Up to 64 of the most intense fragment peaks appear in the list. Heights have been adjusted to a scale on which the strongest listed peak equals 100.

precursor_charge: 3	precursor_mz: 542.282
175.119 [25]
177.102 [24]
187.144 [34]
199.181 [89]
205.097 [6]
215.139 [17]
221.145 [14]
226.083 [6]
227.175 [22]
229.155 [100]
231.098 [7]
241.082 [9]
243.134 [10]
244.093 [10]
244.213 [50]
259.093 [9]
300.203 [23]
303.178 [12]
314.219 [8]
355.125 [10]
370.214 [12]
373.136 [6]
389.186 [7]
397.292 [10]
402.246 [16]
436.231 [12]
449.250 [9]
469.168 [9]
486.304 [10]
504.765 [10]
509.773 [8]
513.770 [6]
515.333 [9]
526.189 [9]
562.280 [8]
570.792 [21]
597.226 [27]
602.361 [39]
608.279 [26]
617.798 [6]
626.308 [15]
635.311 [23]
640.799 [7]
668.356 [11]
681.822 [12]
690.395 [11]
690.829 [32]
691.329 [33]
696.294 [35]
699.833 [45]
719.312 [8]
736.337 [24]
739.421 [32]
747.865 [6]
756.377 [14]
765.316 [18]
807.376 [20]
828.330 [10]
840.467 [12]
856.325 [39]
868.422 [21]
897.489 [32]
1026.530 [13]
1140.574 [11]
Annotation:
  175.119 y1 +R
  303.178 y2 +Q
  402.246 y3 +V
  515.333 y4 +I
  602.361 y5 +S
  739.421 y6 +H
  370.214 y6(2+)
  840.467 y7 +T
  897.489 y8 +G
  449.250 y8(2+)
  1026.530 y9 +E
  513.770 y9(2+)
  1140.574 y10 +N
  570.792 y10(2+)
  635.311 y11(2+) +E
  699.833 y12(2+) +E
  756.377 y13(2+) +L
  227.175 b2 +LL
  504.765 y9-18(2+)
  562.280 y10-17(2+)
  626.308 y11-18(2+)
  690.829 y12-18(2+)
  747.865 y13-17(2+)
  199.181 a2
  215.139 int. LE-28
  226.083 int. EN-18
  231.098 int. EE-28
  241.082 int. EE-18
  243.134 int. LE
  244.093 int. EN
  259.093 int. EE
  355.125 int. EEN-18
  373.136 int. EEN
  691.329 y12-18(2+) 13C
Putative peptide: LLEENEGTHSIVQR
P(correct): 99%
Mods: none | Molecular formula: C68H113N21O25 | Intensity explained: 51% | Backbone bonds with an ion: 13 of 13 | Source protein: Uncharacterized protein (EHI_013240, C4LX90) | Organism: Entamoeba histolytica | Measured neutral mass: 1623.824 Da | Residues whose order the peaks leave open: none

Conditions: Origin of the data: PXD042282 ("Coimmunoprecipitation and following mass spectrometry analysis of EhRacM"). The sample originates from Entamoeba histolytica HM-1:IMSS. The sample: strain: HM-1:IMSS; material: trophozoites; genotype: empty vector (pEhEx-HA mock); treatment: DSP crosslinking; medium: BIS medium; extract: anti-HA co-immunoprecipitation eluate. Protease for the digest: trypsin. The peptides were measured on Orbitrap Fusion Lumos.